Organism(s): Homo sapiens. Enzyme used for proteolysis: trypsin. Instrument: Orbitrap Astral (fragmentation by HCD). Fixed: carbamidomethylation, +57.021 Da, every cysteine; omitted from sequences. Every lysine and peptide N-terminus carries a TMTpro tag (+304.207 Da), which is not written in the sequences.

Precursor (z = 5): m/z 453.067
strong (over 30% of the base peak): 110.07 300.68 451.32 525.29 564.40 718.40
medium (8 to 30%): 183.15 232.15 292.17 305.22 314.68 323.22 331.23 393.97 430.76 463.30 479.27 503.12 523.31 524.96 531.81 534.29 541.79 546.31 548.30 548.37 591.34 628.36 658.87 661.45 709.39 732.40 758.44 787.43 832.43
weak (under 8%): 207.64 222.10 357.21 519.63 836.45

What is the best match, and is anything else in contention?
WHLGHRPQFHPLK
Confidence: 99%

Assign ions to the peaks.
110.07: imm. H, 314.68: b2++, 331.23: y3++, 451.32: y1+, 463.30: a1+, 534.29: b10+++, 546.31: b6++, 564.40: y2+, 628.36: b2+, 658.87: b8++, 661.45: y3+, 732.40: b9++

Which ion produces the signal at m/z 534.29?
mz=534.29; ion=b10+++; description=the first 10 residues (WHLGHRPQFH), charge 3+